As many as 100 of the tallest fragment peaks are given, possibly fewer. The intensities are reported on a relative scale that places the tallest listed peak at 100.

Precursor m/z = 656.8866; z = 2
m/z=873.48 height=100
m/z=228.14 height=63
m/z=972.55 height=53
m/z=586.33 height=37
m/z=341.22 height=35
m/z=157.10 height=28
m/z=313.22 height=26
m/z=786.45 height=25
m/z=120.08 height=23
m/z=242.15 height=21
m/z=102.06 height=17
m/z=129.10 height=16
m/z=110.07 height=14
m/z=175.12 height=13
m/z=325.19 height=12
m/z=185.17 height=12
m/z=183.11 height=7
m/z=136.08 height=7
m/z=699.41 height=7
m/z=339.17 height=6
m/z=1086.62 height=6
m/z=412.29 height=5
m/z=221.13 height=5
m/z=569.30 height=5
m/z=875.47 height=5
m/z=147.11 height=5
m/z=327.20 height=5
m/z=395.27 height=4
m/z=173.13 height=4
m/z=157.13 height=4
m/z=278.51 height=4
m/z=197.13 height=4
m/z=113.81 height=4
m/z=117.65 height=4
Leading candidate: VGALVSSIPNLSR (99%)
Modifications: none
Precursor error: +5.8 ppm
Intensity explained: 75%
Bonds covered: 8 of 12
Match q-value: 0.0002
Source protein: F-box domain-containing protein (DDB_G0280379, Q54VR3)
Observed mass: 1311.759 Da
Order not shown by the fragments: V1-G2, P9-S12
Interpreted peaks:
y8 873.48
b3 228.14
y9 972.55
y5 586.33
b4 341.22
b2 157.10
a4 313.22
y7 786.45
int. GAL 242.15
a2 129.10
y1 175.12
int. IPN 325.19
y6 699.41
y5-NH3 569.30

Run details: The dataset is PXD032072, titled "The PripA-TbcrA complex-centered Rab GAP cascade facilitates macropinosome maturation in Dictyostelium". The sample derives from Dictyostelium discoideum. enzyme=trypsin. Instrument and fragmentation method: Q Exactive, HCD.